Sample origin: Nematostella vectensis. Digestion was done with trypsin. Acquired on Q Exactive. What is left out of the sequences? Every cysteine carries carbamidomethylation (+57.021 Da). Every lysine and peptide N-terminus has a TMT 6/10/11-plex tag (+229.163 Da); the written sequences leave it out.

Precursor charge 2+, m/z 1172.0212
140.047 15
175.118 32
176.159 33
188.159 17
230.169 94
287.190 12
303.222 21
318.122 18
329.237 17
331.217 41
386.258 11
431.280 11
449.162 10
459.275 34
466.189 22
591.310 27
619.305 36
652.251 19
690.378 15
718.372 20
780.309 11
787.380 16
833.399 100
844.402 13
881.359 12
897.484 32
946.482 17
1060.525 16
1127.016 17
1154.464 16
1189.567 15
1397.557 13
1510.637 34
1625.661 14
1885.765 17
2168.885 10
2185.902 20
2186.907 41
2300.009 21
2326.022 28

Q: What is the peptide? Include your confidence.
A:
#1 TQCVDINECLTQGEMCR - 0.99

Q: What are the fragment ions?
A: 175.118 = y1, 466.189 = y3, 652.251 = y5, 780.309 = y6, 881.359 = y7, 1154.464 = y9, 1397.557 = y11, 1510.637 = y12, 1625.661 = y13, 331.217 = b1, 459.275 = b2, 619.305 = b3, 718.372 = b4, 833.399 = b5, 946.482 = b6, 1060.525 = b7, 1189.567 = b8, 318.122 = y2-NH3, 449.162 = y3-NH3, 303.222 = a1, 431.280 = a2, 591.310 = a3, 690.378 = a4, 230.169 = tag ion

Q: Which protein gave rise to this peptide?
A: Uncharacterized protein (NEMVEDRAFT_v1g11770, A7SBY8), residues 262 to 278.

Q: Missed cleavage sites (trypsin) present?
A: Count: 0.

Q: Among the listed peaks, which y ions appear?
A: y1, y3, y5, y6, y7, y9, y11, y12 and y13.